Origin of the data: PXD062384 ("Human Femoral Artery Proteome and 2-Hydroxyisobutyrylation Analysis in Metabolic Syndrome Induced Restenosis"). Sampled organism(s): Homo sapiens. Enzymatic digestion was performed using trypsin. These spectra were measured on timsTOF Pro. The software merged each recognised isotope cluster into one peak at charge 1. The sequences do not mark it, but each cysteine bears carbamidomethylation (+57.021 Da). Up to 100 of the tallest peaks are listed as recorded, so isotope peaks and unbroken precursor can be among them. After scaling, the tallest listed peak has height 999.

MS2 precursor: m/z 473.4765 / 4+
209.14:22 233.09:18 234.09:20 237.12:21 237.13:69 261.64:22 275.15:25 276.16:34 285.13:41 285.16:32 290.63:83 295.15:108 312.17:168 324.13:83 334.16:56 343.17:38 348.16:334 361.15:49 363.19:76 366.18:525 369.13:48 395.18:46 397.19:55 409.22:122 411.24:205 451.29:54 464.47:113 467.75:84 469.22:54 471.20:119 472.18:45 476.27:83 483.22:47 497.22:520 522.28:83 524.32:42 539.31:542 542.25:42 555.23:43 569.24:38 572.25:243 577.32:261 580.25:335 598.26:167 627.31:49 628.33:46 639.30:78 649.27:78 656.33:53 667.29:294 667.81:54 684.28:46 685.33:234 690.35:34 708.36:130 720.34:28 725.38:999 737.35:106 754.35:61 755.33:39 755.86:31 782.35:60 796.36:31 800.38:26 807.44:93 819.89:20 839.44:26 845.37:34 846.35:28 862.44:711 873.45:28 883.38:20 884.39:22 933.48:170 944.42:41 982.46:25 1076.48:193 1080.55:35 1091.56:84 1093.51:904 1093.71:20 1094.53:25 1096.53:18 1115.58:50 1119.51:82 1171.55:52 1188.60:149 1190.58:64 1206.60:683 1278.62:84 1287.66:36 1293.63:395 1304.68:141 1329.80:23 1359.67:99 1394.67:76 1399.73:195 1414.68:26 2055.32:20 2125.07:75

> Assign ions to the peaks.
- 209.14: a2
- 237.13: b2
- 290.63: b5-H2O++
- 295.15: y2-NH3
- 312.17: y2
- 348.16: b3-H2O
- 361.15: int SLC
- 363.19: y5++
- 366.18: b3
- 369.13: int CAH
- 395.18: int AHW
- 411.24: y3
- 469.22: prec-NH3++++
- 497.22: b4
- 522.28: y4-NH3
- 539.31: y4
- 580.25: b5-H2O
- 598.26: b5
- 667.29: b6-H2O
- 708.36: y5-NH3
- 725.38: y5
- 754.35: y12-H2O++
- 862.44: y6
- 933.48: y7
- 1076.48: y8-NH3
- 1093.51: y8
- 1206.60: y9
- 1293.63: y10
- 1394.67: y11

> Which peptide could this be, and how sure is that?
HVEMTSLCAHWQVHR (confident, 99%)

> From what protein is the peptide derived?
Collagen alpha-1(XIV) chain (COL14A1, Q05707), residues 929 to 943.

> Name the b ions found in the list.
b2, b3, b4 and b5.